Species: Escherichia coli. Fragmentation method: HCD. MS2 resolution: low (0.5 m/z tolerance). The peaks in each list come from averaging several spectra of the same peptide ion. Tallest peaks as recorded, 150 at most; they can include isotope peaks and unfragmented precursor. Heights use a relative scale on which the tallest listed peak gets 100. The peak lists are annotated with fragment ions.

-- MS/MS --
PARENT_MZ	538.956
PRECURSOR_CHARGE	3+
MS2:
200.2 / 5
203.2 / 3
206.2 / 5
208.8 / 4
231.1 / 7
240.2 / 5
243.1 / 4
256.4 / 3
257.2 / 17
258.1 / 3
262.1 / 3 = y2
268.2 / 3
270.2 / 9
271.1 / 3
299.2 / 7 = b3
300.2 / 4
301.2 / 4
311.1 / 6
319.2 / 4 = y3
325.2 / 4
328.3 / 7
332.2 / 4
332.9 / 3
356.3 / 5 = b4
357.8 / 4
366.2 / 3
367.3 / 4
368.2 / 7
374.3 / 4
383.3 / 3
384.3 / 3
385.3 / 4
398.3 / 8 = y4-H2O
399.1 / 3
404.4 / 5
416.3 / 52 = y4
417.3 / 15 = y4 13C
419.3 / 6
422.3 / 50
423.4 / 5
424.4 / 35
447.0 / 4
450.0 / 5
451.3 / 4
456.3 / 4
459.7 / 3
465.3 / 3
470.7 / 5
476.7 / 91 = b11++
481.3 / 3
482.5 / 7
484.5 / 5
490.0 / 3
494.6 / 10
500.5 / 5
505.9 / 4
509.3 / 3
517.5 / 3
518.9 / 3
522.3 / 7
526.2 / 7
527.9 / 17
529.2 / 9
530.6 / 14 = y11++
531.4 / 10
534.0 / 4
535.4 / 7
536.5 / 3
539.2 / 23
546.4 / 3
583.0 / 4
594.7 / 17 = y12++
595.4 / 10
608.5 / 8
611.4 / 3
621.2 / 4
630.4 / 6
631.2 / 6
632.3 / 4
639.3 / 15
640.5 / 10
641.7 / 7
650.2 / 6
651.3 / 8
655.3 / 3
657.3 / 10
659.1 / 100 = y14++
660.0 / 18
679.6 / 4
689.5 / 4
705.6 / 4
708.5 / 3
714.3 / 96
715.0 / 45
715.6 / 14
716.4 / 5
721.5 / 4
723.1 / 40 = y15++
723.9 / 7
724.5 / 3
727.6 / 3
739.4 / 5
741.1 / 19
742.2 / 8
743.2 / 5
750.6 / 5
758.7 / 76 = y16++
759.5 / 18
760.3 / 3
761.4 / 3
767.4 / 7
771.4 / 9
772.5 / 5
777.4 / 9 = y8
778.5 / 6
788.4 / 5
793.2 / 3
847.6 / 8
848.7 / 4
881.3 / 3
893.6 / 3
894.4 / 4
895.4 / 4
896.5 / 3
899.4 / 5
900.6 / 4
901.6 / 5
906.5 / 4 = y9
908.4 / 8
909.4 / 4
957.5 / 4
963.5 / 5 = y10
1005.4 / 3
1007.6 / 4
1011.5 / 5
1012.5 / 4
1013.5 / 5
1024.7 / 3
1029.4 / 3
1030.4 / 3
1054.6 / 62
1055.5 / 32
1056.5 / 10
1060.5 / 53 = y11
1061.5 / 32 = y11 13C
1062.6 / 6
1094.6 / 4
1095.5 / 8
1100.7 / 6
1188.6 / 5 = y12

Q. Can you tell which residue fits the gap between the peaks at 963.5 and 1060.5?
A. With a residue mass of 97.1, proline (P) matches the gap of 97.0.

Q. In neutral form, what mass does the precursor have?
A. The expression (m/z − 1.00728) × 3 evaluates to 1613.846 Da.

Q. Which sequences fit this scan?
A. VAQGAKPGEGGQL[Label:13C(6)]PGDK - 0.99

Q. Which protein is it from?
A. Glutamate synthase [NADPH] large chain (gltB, P09831), residues 932 to 948.

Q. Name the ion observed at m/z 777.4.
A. That's y8 at m/z 777.4, in other words the last 8 residues (GGQLPGDK), charge 1+.